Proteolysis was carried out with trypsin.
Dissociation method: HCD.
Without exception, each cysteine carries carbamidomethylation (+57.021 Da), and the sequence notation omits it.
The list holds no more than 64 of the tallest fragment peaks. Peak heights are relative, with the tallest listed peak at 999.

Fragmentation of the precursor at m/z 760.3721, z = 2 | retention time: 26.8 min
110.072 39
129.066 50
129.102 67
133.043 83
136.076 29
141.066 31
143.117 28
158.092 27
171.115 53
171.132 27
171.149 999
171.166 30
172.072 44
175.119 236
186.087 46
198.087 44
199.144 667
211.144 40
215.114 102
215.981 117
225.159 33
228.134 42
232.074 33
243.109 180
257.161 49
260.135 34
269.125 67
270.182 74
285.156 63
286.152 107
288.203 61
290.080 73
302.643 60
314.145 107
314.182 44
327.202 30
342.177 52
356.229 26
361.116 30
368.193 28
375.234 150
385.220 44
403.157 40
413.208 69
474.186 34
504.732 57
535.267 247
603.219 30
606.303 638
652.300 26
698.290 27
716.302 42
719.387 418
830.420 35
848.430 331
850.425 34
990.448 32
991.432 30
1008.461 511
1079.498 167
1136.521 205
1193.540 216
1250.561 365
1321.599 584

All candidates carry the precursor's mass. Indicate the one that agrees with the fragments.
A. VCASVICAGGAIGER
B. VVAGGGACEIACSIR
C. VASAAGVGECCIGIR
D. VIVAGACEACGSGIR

Option B.

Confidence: very high
Matched peaks: 129.066 (internal AG) | 133.043 (immonium C(cam)) | 143.117 (internal VA-CO) | 158.092 (y1-NH3) | 171.115 (internal VA) | 171.149 (a2) | 172.072 (internal GGG) | 175.119 (y1) | 186.087 (internal AGG) | 199.144 (b2) | 228.134 (internal VAG) | 232.074 (internal AC) | 243.109 (internal AGGG) | 270.182 (b3) | 285.156 (internal VAGG) | 288.203 (y2) | 290.080 (internal CE) | 327.202 (b4) | 361.116 (internal ACE) | 375.234 (y3) | 504.732 (y8²⁺) | 535.267 (y4) | 606.303 (y5) | 652.300 (y13-H2O²⁺) | 719.387 (y6) | 830.420 (y7-H2O) | 848.430 (y7) | 990.448 (y8-H2O) | 991.432 (y8-NH3) | 1008.461 (y8) | 1079.498 (y9) | 1136.521 (y10) | 1193.540 (y11) | 1250.561 (y12) | 1321.599 (y13)